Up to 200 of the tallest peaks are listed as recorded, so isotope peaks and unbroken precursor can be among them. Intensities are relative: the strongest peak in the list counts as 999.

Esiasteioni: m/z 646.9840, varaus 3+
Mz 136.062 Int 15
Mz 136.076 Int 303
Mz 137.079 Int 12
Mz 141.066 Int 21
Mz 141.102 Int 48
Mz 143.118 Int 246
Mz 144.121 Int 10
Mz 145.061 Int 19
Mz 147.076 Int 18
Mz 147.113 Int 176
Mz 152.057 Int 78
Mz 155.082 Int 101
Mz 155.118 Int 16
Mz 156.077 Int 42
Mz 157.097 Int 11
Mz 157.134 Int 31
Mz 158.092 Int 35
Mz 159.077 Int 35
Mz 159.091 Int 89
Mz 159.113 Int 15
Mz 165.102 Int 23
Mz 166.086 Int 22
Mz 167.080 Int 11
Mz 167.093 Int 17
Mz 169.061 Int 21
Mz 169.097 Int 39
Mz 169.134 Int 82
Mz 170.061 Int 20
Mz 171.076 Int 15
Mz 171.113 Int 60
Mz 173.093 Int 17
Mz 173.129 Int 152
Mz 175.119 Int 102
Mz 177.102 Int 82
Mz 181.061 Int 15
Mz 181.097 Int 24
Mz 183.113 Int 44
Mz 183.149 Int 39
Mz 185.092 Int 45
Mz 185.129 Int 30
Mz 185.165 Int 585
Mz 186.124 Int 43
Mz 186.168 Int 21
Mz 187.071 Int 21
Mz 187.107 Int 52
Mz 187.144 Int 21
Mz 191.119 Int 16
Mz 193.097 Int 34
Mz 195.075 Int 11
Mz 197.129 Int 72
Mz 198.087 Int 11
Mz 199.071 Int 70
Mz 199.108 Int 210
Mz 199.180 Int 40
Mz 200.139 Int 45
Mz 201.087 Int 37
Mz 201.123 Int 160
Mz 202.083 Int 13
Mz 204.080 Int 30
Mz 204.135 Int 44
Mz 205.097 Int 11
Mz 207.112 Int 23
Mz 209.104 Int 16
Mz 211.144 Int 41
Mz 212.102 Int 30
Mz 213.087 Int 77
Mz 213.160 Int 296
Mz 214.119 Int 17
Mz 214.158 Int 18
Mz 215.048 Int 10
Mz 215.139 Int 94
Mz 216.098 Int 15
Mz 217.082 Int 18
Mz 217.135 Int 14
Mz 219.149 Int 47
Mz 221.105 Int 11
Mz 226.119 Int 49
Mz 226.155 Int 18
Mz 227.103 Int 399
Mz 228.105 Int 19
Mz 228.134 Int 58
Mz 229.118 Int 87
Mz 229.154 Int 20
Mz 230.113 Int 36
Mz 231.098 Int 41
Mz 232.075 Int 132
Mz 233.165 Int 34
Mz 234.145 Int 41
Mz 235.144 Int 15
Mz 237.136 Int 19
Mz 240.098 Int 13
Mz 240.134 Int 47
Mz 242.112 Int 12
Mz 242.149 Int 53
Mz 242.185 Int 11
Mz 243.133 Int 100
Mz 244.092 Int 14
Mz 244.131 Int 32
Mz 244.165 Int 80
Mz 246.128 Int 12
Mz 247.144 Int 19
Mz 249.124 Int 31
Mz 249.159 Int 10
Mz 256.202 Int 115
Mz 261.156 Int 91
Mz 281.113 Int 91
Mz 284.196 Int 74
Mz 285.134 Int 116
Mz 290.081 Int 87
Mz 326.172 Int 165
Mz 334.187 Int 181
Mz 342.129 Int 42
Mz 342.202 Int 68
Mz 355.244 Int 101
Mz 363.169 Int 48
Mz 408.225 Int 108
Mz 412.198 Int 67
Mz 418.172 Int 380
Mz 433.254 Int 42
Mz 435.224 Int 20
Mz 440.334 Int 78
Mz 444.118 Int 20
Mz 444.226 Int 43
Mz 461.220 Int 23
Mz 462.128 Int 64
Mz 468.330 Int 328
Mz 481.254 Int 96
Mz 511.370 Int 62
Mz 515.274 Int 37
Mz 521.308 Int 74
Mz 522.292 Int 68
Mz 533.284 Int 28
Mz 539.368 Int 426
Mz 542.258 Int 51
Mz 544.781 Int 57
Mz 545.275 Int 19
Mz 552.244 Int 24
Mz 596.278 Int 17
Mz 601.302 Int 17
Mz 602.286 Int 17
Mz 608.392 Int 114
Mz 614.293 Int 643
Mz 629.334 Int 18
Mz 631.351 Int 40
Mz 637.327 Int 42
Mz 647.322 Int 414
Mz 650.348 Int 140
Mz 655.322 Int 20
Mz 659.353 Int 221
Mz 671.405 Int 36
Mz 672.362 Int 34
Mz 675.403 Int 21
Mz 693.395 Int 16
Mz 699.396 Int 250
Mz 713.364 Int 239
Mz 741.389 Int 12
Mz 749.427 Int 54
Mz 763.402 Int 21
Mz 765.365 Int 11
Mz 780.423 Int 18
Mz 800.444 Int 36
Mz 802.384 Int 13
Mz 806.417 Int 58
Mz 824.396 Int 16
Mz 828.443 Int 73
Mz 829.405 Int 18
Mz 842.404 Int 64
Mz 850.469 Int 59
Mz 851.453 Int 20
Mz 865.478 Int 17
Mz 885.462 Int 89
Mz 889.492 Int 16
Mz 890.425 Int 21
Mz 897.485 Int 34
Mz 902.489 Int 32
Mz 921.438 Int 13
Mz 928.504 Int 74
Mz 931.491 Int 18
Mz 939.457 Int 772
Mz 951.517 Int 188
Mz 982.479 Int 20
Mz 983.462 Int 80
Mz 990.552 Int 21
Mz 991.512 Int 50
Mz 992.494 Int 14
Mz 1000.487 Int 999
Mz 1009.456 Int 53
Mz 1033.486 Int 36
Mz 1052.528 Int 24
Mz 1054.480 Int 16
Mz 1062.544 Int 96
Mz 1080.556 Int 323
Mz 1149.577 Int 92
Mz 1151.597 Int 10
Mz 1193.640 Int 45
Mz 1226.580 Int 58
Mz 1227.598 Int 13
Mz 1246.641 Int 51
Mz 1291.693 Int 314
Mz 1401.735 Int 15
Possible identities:
1) RVVIAC(+57.02)EGDPEVPVHFD: firm
Mods: carbamidomethylation on C6; Chemical formula: C85H131N23O27S; Calculated mass: 1937.9305 Da; Explained intensity: 38%; Cleavages seen: 12 of 16; Protein's organism: Mus musculus; Cleavage: one end was not made by the enzyme; Stretches of unproven order: R1-V3, P13-V14, F16-D17
Annotated peaks: b4-17(2+) (226.155), y2 (281.113), internal VIA (284.196), internal PEV (326.172), internal PVH (334.187), internal DPE (342.129), b3 (355.244), y3 (418.172), internal VPVH (433.254), a4 (440.334), internal VIAC(+57.02) (444.226), internal C(+57.02)EGD (462.128), b4 (468.330), internal PVHF (481.254), a5 (511.370), internal PEVPV (522.292), b5 (539.368), y5-18 (596.278), y5 (614.293), internal PEVPVH (659.353), a6 (671.405), b6 (699.396), y6 (713.364), a7 (800.444), y7-18 (824.396), b7 (828.443), y7 (842.404), b8 (885.462), y8-18 (921.438), y8 (939.457), b9-18 (982.479), b9-17 (983.462), b9 (1000.487), y9 (1054.480), b11 (1226.580)

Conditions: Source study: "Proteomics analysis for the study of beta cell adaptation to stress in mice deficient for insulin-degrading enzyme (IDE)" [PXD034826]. Biological source: Mus musculus. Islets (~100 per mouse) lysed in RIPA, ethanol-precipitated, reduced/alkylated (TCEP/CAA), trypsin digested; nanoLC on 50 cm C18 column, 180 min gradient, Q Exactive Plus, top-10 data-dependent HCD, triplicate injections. Recorded for this sample: strain: NOD; material: pancreatic islets. Digested with trypsin. The peak lists were processed by MaxQuant, which moves fragments of known charge to their 1+ m/z.